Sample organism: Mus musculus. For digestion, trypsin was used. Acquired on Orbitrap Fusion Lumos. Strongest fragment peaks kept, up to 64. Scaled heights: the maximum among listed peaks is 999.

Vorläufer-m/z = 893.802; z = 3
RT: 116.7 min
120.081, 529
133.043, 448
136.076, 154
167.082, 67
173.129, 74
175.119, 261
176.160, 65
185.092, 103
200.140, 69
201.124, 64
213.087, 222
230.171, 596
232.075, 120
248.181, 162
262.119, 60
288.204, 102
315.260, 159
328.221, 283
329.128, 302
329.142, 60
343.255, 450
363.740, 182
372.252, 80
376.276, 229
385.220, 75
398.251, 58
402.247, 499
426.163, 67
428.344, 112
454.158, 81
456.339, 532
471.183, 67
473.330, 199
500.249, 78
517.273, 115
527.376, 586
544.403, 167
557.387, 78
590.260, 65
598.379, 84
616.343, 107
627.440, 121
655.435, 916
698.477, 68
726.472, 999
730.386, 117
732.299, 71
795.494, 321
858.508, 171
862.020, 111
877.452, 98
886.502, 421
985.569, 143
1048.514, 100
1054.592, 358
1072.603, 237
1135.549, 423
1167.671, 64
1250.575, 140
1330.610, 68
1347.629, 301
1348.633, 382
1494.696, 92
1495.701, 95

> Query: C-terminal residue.
R (arginine).

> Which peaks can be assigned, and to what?
120.081	Imm-F
133.043	Imm-C(cam)
173.129	internal SI-CO
175.119	y1
185.092	internal PD-CO
201.124	internal SI
213.087	internal PD
230.171	intact tag
232.075	internal AC(+57.02)
262.119	internal NF
288.204	y2
315.260	a1
343.255	b1
385.220	y3-NH3
402.247	y3
428.344	a2
456.339	b2
471.183	internal PDSGN
500.249	y4-NH3
517.273	y4
527.376	b3
616.343	y5
627.440	a4
655.435	b4
698.477	a5
726.472	b5
730.386	y6
858.508	a6
877.452	y7
886.502	b6
985.569	b7
1048.514	y9
1054.592	b8-H2O
1072.603	b8
1135.549	y10
1167.671	b9-H2O
1250.575	y11
1330.610	y12-NH3
1347.629	y12
1348.633	y12+i
1494.696	y13
1495.701	y13+i

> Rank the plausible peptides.
1. (+229.16)-LIAQAC(+57.02)VSIFPDSGNFNVDNIR	99%